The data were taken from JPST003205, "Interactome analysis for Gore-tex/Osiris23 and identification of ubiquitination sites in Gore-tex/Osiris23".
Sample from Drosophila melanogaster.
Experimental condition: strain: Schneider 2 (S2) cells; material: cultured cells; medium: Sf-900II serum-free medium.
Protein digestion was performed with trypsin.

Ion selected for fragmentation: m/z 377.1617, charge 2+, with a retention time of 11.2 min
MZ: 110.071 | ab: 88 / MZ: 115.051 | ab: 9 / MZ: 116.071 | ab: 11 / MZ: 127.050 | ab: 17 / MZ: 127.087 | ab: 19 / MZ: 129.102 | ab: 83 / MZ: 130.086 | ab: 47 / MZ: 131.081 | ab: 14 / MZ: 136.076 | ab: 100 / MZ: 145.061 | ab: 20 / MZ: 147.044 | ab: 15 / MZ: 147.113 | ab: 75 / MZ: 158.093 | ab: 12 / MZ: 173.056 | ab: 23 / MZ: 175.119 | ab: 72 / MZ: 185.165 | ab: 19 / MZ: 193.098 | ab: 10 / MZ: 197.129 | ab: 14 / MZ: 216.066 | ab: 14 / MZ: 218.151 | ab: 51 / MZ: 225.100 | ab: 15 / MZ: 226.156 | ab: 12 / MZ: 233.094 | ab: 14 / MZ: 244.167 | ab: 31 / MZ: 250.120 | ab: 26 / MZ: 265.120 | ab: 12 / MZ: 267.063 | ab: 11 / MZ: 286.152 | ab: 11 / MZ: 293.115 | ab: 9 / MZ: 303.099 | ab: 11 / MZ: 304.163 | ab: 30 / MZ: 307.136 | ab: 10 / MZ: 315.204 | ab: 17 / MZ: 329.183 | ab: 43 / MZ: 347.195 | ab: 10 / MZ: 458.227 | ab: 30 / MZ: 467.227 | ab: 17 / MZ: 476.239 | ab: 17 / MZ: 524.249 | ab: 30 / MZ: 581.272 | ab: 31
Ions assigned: 175.119: y1 +R | 304.163: y2 +E | 467.227: y3 +Y | 524.249: y4 +G | 581.272: y5 +G | 173.056: b2 +DG | 158.093: y1-NH3 | 286.152: y2-H2O | 145.061: a2 | 136.076: imm(Y)
Candidate sequences:
1. DGGGYER, probability 0.99
Chemical formula: C30H44N10O13
Calculated mass: 752.3089 Da
Precursor mass error: -0.1 ppm
Share of listed intensity explained: 31%
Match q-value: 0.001
Neutral mass: 752.309 Da
Order not shown by the fragments: D1-G2